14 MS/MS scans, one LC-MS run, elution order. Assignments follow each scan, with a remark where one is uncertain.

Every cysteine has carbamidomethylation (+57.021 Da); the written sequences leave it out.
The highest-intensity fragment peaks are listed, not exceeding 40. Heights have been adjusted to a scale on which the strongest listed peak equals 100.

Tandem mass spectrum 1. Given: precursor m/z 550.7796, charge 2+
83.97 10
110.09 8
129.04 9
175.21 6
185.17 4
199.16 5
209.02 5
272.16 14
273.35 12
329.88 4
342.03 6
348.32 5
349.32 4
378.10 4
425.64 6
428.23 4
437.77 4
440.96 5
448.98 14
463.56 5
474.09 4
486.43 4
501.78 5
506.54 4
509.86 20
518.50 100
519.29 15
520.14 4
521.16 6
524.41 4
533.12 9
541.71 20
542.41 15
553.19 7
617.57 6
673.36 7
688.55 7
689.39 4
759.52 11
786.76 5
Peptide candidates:
  M(ox)GHAGAIVSGGK (60%)
  none of these (40%)
Assignments:
m/z 348.32: y4+
m/z 688.55: y8+
m/z 759.52: y9+
m/z 448.98: y10++
m/z 541.71: p-H2O++
m/z 110.09: immonium H
m/z 689.39: y8+ iso1

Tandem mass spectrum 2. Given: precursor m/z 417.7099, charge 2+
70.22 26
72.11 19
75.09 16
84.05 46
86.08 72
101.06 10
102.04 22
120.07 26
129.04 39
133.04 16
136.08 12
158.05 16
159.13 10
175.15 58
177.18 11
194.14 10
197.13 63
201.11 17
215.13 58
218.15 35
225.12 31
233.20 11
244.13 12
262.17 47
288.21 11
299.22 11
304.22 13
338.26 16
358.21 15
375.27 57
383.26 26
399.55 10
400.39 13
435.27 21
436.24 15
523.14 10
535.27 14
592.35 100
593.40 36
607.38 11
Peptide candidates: unidentified

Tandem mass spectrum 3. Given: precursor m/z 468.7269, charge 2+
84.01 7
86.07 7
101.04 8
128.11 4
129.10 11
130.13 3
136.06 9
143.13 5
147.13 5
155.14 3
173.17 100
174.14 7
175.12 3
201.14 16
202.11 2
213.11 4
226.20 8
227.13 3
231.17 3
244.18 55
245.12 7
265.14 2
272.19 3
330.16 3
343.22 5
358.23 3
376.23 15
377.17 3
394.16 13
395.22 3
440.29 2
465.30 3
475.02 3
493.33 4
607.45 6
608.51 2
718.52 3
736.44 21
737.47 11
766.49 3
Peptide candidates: no confident match

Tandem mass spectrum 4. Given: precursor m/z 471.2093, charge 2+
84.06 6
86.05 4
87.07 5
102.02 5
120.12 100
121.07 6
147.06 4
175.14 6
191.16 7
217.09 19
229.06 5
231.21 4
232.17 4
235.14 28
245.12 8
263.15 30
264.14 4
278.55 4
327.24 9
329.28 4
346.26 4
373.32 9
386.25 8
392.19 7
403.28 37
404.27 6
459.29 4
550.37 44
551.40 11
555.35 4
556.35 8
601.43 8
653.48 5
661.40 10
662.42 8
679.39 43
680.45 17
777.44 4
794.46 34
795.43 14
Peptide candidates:
  FDEFGNGR (99%)
Assignments:
m/z 175.14: y1+
m/z 232.17: y2+
m/z 346.26: y3+
m/z 403.28: y4+
m/z 550.37: y5+
m/z 679.39: y6+
m/z 794.46: y7+
m/z 263.15: b2+
m/z 392.19: b3+
m/z 329.28: y3-NH3+
m/z 386.25: y4-NH3+
m/z 661.40: y6-H2O+
m/z 777.44: y7-NH3+
m/z 245.12: b2-H2O+
m/z 235.14: a2+
m/z 404.27: y4+ iso1
m/z 551.40: y5+ iso1
m/z 680.45: y6+ iso1
m/z 795.43: y7+ iso1

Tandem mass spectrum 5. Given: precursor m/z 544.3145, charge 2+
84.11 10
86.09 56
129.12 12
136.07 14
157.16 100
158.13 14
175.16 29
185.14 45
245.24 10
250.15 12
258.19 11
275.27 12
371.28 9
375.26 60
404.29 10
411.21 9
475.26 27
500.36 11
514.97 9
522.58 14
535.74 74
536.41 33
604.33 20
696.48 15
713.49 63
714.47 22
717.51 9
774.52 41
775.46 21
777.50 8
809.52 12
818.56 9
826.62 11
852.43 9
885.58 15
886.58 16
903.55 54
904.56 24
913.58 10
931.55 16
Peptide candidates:
  RLTNIDLSR (95%)
Assignments:
m/z 175.16: y1+
m/z 375.26: y3+
m/z 717.51: y6+
m/z 818.56: y7+
m/z 931.55: y8+
m/z 371.28: b3+
m/z 713.49: b6+
m/z 826.62: b7+
m/z 913.58: b8+
m/z 157.16: y1-H2O+
m/z 245.24: y2-NH3+
m/z 696.48: b6-NH3+
m/z 809.52: b7-NH3+
m/z 129.12: a1+
m/z 885.58: a8+
m/z 535.74: p-H2O++
m/z 86.09: immonium L/I
m/z 714.47: b6+ iso1

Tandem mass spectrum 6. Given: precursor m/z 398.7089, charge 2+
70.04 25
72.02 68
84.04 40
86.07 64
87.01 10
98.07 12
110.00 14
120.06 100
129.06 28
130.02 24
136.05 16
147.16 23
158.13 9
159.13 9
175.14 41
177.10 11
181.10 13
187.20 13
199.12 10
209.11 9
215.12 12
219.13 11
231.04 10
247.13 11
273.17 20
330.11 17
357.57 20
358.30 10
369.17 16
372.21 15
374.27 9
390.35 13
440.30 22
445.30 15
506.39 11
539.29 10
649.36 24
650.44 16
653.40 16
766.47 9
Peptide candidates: not identified

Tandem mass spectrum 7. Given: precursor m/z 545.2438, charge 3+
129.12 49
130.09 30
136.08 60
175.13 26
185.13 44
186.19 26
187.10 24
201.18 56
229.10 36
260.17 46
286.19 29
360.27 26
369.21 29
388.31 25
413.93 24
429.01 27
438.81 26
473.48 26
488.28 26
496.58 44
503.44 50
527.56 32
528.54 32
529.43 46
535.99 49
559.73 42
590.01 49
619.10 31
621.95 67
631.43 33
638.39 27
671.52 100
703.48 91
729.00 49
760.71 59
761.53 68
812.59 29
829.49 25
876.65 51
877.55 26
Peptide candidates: no peptide assigned

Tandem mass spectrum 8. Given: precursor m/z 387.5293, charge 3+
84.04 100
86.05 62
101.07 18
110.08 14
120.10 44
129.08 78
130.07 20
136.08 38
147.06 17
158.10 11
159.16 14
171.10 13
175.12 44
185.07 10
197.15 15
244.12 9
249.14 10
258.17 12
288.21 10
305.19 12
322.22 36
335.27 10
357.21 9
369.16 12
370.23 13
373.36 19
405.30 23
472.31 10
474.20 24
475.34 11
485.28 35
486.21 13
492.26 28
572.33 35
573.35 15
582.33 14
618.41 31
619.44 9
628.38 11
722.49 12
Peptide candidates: unassigned

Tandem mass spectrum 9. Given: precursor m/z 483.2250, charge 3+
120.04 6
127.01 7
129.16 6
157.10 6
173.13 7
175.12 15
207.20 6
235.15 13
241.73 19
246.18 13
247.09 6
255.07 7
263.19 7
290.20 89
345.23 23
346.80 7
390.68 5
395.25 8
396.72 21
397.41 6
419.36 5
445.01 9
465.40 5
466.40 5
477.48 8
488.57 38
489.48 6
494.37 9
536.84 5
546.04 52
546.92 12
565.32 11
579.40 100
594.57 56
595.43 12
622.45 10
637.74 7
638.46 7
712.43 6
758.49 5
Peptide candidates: no peptide assigned

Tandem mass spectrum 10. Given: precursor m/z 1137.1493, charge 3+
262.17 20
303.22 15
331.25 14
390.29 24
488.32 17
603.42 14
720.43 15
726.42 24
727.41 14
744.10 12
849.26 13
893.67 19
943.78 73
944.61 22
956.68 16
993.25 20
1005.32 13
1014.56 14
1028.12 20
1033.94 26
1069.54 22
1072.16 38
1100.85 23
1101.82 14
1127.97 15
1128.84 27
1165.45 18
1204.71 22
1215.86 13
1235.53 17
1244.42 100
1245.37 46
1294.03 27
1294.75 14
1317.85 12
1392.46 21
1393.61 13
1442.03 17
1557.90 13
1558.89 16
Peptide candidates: unassigned

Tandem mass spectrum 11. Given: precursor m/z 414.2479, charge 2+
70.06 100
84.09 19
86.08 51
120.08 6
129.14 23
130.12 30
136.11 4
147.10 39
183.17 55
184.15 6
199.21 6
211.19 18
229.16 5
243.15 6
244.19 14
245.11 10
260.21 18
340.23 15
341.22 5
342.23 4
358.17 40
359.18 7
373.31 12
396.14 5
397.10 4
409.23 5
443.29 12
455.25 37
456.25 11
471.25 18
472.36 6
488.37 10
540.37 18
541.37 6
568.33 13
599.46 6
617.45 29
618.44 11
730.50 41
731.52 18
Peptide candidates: none found

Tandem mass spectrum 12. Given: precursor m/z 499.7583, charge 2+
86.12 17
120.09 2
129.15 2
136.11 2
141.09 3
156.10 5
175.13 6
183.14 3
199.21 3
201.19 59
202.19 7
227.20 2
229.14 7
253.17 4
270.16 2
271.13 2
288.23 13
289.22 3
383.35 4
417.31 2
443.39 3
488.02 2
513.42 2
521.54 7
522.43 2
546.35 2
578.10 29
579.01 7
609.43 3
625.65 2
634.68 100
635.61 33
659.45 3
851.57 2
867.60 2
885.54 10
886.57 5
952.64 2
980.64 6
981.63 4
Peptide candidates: unidentified

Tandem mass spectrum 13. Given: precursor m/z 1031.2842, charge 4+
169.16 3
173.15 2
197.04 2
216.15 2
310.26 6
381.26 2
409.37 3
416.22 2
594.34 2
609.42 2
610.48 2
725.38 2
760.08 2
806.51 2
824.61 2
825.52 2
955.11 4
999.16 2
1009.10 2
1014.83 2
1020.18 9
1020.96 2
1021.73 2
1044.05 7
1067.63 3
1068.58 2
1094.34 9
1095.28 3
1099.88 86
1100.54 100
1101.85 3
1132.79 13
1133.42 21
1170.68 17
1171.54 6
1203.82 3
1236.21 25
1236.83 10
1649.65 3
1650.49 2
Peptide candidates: none found

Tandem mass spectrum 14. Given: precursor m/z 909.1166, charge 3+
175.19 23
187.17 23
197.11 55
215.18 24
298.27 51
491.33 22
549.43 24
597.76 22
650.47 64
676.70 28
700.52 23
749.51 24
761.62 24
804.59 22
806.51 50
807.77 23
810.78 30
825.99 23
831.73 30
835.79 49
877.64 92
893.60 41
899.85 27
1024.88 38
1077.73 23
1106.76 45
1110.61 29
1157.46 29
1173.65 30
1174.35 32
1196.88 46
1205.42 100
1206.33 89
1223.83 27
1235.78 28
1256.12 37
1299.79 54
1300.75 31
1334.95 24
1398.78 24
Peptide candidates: unidentified

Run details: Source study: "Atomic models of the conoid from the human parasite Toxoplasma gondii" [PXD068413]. organism=Toxoplasma gondii. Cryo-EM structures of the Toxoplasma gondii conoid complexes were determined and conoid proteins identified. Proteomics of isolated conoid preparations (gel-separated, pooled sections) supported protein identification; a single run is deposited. Proteolysis: trypsin. For these measurements the instrument was Orbitrap Eclipse. Low-resolution MS/MS; allow 0.5 m/z on fragment masses.